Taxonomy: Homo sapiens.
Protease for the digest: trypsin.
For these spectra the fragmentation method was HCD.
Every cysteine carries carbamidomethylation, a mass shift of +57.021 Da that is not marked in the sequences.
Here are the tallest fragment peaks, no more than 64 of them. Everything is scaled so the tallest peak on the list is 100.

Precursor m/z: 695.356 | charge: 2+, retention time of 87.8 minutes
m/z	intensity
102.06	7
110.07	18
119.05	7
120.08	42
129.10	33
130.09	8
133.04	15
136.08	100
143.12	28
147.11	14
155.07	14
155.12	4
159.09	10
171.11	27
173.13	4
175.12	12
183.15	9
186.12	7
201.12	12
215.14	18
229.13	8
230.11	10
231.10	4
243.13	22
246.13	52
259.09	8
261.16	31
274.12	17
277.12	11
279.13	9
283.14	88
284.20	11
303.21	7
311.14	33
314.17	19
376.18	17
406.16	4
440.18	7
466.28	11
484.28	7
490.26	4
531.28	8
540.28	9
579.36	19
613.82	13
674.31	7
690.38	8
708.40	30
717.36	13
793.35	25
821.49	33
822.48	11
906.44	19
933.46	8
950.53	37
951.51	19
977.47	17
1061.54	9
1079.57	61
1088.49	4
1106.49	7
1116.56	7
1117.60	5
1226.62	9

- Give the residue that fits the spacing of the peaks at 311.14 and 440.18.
  The distance between the peaks is 129.04, which fits the residue mass of glutamate (E), 129.04.

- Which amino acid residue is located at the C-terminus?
  It is lysine (K).

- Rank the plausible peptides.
  YFEELELYRK
Est. probability: 99%
Not ruled out: none in contention

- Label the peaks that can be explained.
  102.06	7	immonium E
110.07	18	unknown
119.05	7	unknown
120.08	42	immonium F
129.10	33	y1-H2O
130.09	8	y1-NH3
133.04	15	unknown
136.08	100	immonium Y
143.12	28	unknown
147.11	14	y1
155.07	14	unknown
155.12	4	unknown
159.09	10	unknown
171.11	27	unknown
173.13	4	unknown
175.12	12	unknown
183.15	9	unknown
186.12	7	unknown
201.12	12	unknown
215.14	18	int. EL-CO
229.13	8	unknown
230.11	10	unknown
231.10	4	int. EE-CO
243.13	22	int. EL
246.13	52	unknown
259.09	8	int. EE
261.16	31	unknown
274.12	17	unknown
277.12	11	int. FE
279.13	9	unknown
283.14	88	a2
284.20	11	unknown
303.21	7	y2
311.14	33	b2
314.17	19	unknown
376.18	17	unknown
406.16	4	int. FEE
440.18	7	b3
466.28	11	y3
484.28	7	unknown
490.26	4	unknown
531.28	8	y8-H2O^2
540.28	9	y8^2
579.36	19	y4
613.82	13	y9^2
674.31	7	unknown
690.38	8	unknown
708.40	30	y5
717.36	13	unknown
793.35	25	unknown
821.49	33	y6
822.48	11	unknown
906.44	19	unknown
933.46	8	unknown
950.53	37	y7
951.51	19	unknown
977.47	17	unknown
1061.54	9	unknown
1079.57	61	y8
1088.49	4	unknown
1106.49	7	unknown
1116.56	7	unknown
1117.60	5	unknown
1226.62	9	unknown

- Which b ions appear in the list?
  b2 and b3.

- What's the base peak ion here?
  The ion immonium Y gives the peak at m/z 136.08; it corresponds to the immonium ion of tyrosine.